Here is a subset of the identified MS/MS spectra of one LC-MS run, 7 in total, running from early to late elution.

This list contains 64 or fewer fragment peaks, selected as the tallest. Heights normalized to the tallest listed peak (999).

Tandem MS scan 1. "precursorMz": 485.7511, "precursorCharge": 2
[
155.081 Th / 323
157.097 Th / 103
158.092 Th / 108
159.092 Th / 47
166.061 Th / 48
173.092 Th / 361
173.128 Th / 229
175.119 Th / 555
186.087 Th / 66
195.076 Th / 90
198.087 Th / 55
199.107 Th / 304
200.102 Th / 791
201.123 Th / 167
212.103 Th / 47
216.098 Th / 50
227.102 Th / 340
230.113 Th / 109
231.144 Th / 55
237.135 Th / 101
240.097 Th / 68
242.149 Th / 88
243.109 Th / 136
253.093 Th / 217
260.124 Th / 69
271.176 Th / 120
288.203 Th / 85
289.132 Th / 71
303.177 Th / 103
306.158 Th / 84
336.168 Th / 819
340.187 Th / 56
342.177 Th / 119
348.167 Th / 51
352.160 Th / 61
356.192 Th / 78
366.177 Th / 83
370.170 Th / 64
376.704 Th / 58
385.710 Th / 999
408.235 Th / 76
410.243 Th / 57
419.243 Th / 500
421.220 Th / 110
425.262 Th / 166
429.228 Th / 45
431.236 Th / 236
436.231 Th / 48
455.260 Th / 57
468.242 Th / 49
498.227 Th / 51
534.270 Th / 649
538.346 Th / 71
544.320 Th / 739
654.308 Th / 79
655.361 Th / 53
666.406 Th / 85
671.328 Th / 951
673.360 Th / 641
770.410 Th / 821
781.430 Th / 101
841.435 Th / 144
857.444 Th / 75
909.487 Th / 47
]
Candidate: VGGQLQQSGP, probability 90%
Labelled peaks:
y2-H2O	155.08
b2	157.10
y2	173.09
y3	260.12
b4	342.18
y4-H2O	370.17
b5	455.26
y5-H2O	498.23
Looks chimeric with: GAAVHDLMR (2+), giving y1 175.12, b3 200.10, y2 306.16, y3 419.24, b5 436.23, y4 534.27, y5 671.33, y7 841.44

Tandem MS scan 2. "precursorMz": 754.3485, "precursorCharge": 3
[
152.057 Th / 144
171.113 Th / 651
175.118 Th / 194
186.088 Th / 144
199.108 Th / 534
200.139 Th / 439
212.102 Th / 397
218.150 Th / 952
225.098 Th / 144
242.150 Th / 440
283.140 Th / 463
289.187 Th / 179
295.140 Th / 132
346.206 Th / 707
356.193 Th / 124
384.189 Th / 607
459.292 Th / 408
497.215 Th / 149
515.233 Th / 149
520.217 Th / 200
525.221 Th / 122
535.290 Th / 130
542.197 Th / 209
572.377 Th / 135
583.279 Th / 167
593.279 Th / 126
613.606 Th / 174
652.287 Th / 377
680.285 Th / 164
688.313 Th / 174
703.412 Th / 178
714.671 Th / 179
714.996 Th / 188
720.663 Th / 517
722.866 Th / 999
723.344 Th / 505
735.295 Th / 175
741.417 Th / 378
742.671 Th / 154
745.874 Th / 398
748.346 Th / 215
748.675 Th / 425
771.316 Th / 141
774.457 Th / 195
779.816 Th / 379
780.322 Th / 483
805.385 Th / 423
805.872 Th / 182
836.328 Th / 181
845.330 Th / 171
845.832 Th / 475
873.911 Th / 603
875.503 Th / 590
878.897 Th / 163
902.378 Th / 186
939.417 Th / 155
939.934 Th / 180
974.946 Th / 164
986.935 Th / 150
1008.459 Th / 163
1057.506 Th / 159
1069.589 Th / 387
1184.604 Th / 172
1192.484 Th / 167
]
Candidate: TPNAMHAC(cam)GHDGHTAMLLGAAK, probability 99%
Labelled peaks:
a2	171.11
NA internal	186.09
b2	199.11
y2-H2O	200.14
PN internal	212.10
y2	218.15
LGA internal	242.15
PNA internal	283.14
y3	289.19
b3-H2O	295.14
y4	346.21
a4	356.19
b4	384.19
y5	459.29
b5-H2O	497.22
b5	515.23
y11^2+	535.29
y6	572.38
b6	652.29
y20^3+	688.31
y7	703.41
y21^3+	720.66
b14-H2O^2+	735.30
precursor-H2O^3+	748.35
precursor-NH3^3+	748.68
b15-NH3^2+	771.32
y8	774.46
b15^2+	779.82
b15^2+ isotope	780.32
y16^2+	805.39
b16-H2O^2+	836.33
b16^2+	845.33
y17^2+	873.91
y9	875.50
y18^2+	939.42
y19^2+	974.95
b19^2+	986.94
y11	1069.59
y12	1184.60
b11	1192.48

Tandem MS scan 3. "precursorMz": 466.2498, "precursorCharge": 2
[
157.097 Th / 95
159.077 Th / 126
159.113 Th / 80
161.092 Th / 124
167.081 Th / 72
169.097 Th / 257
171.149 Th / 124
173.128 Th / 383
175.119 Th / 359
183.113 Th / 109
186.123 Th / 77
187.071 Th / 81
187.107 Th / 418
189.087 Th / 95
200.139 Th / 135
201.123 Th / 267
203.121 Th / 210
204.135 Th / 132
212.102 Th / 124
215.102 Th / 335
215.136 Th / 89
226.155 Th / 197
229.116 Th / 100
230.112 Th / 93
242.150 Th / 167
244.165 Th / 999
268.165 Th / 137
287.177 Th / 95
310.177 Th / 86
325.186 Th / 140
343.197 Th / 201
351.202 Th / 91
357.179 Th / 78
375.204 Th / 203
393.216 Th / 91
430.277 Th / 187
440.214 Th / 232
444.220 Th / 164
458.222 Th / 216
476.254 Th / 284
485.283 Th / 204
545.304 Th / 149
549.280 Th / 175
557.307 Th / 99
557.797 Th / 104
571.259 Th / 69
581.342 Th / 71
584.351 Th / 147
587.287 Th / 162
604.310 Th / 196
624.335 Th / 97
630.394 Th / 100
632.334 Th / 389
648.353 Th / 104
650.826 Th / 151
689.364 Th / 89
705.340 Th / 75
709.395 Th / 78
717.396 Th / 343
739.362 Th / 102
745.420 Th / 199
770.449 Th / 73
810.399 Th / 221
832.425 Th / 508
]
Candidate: VDLQTMPK, probability 99%
Labelled peaks:
a2	187.11
b2	215.10
y2-H2O	226.16
y2	244.17
b3-H2O	310.18
LQT-H2O internal	325.19
LQT internal	343.20
DLQ internal	357.18
y3	375.20
DLQT internal	458.22
y4	476.25
y5-NH3	587.29
y5	604.31
y6	717.40
y7	832.43
Looks chimeric with: VVRPEQMIGPRD (3+), giving y4 444.22, y5 557.31, b5 581.34, b6 709.40

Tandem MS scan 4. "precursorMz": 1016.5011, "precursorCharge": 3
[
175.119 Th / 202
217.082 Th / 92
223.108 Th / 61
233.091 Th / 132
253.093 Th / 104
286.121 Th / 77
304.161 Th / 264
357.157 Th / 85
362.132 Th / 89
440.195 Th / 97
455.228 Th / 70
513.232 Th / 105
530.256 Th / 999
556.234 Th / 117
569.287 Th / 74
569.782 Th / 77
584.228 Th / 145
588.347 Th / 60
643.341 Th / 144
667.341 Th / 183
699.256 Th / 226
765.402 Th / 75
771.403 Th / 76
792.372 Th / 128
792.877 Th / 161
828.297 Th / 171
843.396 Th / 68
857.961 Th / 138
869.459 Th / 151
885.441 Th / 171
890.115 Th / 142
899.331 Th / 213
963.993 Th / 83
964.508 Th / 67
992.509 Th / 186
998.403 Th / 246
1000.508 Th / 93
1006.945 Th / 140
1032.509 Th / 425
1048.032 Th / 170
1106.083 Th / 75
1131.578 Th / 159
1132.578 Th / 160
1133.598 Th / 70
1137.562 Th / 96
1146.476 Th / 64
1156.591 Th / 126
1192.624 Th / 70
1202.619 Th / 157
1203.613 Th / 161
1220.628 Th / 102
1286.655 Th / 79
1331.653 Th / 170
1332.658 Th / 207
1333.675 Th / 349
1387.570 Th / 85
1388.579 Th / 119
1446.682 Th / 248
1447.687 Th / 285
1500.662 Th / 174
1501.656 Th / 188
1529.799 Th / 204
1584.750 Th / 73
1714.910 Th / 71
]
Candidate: YSEPMGATVQGPDGKPVPVHMGSHGIGVSR, probability 90%
Labelled peaks:
y1	175.12
a2	223.11
b2-H2O	233.09
PMG internal	286.12
PMGA internal	357.16
b3-H2O	362.13
y11^2+	569.29
y6	588.35
y13^2+	667.34
y15^2+	765.40
y17^2+	857.96
y9	869.46
y27^3+	890.12
y19^2+	963.99
y20^2+	992.51
y10	1000.51
y21-NH3^2+	1048.03
y22^2+	1106.08
y11	1137.56
y23^2+	1156.59
y25^2+	1220.63
y13	1333.68
b15-H2O	1500.66
b15-NH3	1501.66
y15	1529.80
y17	1714.91
Looks chimeric with: TDETHDEAVFNQIPEER (2+), giving b2 217.08, y2 304.16, y4 530.26, b5 584.23, y5 643.34, b6 699.26, y6 771.40, b7 828.30, y7 885.44, b8 899.33, b9 998.40, y8 1032.51, y9 1131.58, y10 1202.62, y11 1331.65, b12 1387.57, y12 1446.68

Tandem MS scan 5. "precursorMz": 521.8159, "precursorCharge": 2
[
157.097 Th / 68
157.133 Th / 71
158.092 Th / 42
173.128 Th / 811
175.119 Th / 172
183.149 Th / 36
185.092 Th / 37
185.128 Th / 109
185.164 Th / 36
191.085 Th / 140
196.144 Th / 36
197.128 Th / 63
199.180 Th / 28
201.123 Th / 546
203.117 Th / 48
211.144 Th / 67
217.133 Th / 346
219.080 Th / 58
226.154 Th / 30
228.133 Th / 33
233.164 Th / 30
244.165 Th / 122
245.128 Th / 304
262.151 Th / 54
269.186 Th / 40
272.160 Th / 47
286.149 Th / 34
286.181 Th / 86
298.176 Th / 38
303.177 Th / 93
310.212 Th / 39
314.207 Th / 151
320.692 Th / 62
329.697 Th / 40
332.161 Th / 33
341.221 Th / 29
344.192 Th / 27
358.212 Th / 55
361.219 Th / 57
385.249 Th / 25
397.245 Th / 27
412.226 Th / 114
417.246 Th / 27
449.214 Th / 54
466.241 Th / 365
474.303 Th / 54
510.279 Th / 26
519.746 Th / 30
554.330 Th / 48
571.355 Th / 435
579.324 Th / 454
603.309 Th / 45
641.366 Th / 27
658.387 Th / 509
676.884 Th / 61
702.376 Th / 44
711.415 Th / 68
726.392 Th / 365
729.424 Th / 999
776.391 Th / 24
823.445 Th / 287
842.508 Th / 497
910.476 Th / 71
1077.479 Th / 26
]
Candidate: SLIASPLVSR, probability 99%
Labelled peaks:
SP-CO internal	157.10
IA-CO internal	157.13
y1-NH3	158.09
a2	173.13
y1	175.12
PL-CO internal	183.15
SP internal	185.09
IA internal	185.13
b2	201.12
PL internal	211.14
y2	262.15
IAS internal	272.16
y5^2+	286.18
SPL internal	298.18
PLV internal	310.21
b3	314.21
y6-H2O^2+	320.69
y6^2+	329.70
y3-NH3	344.19
y3	361.22
SPLV internal	397.25
y4	474.30
y5-NH3	554.33
y5	571.36
y6-NH3	641.37
y6	658.39
y7-H2O	711.42
y7	729.42
y8	842.51
Looks chimeric with: MSPFIYGAR (2+), giving b2 219.08, y3 303.18, y4 466.24, y5 579.32, y6 726.39, y7 823.45, y8 910.48

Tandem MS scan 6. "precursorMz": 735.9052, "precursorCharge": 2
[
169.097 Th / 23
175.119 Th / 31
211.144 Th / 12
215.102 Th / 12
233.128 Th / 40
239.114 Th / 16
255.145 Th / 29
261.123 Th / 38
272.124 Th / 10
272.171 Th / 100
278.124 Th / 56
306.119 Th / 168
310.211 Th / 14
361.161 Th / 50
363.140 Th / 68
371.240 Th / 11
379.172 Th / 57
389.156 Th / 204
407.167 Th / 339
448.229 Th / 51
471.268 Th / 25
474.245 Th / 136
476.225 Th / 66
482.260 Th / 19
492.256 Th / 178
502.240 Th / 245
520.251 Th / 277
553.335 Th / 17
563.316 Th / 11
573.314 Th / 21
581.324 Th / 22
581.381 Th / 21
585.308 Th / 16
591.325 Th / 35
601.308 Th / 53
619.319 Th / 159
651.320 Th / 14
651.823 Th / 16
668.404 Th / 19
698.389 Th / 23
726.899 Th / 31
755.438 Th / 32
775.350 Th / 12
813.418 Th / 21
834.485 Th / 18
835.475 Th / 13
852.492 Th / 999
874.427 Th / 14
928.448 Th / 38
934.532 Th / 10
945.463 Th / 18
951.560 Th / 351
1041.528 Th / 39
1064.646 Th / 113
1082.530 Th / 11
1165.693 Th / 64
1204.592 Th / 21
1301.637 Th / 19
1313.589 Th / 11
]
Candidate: (pyro)-QGHTIVPSSPLVPR, probability 99%
Labelled peaks:
y1	175.12
PL internal	211.14
HT internal	239.11
y2-NH3	255.15
PSS internal	272.12
y2	272.17
a3	278.12
b3	306.12
IVP internal	310.21
y3	371.24
a4	379.17
b4-H2O	389.16
b4	407.17
PSSPL internal	482.26
a5	492.26
b5-H2O	502.24
b5	520.25
y5	581.38
a6	591.33
b6-H2O	601.31
b6	619.32
y6	668.40
precursor-H2O^2+	726.90
y7	755.44
y8-H2O	834.49
y8	852.49
y9-NH3	934.53
y9	951.56
y10	1064.65
y11	1165.69

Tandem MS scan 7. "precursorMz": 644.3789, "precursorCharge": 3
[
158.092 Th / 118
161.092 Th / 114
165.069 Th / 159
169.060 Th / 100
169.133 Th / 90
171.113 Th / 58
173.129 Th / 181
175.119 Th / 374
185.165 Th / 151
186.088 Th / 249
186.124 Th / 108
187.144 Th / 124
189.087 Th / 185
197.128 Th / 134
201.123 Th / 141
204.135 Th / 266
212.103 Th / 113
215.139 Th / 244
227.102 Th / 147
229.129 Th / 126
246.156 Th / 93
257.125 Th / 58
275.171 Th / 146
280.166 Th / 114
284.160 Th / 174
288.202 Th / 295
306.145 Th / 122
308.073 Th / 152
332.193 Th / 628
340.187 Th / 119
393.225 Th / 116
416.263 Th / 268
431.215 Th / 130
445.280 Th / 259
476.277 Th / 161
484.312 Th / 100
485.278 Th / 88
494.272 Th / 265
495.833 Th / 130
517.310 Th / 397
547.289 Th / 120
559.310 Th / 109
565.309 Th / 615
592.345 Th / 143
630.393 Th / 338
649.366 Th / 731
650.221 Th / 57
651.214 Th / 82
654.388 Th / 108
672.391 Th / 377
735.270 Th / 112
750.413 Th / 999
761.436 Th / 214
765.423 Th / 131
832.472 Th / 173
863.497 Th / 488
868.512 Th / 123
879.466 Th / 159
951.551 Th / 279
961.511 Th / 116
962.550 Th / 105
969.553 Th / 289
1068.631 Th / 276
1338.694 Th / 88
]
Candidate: STLEKLPVTVITGFLGAGK, probability 99%
Labelled peaks:
a2	161.09
PV-CO internal	169.13
LG internal	171.11
VT-CO internal	173.13
y2-H2O	186.12
TL-CO internal	187.14
b2	189.09
PV internal	197.13
VT internal	201.12
y2	204.14
TL internal	215.14
y3	275.17
b3-H2O	284.16
TGF internal	306.15
y4	332.19
b4	431.22
y5	445.28
b9-H2O^2+	476.28
LEKL internal	484.31
b5	559.31
y6	592.35
y7	649.37
b6-H2O	654.39
b6	672.39
y8	750.41
y9	863.50
b8	868.51
b9-H2O	951.55
b9	969.55
b10	1068.63
Looks chimeric with: GQAPELTFEEAMLTGLAR (3+), giving y1 175.12, b2 186.09, y2 246.16, b3 257.13, y4 416.26, y5 517.31, y6 630.39, y7 761.44, y8 832.47, y9 961.51

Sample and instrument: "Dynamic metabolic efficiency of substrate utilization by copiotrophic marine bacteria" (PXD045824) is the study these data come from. Organisms in this study: Alteromonas macleodii and Ruegeria pomeroyi DSS-3. Sample conditions: strain: DSS-3; material: cells; medium: acetate. Protein cleavage by trypsin. Measurements were performed with Orbitrap Fusion as the instrument.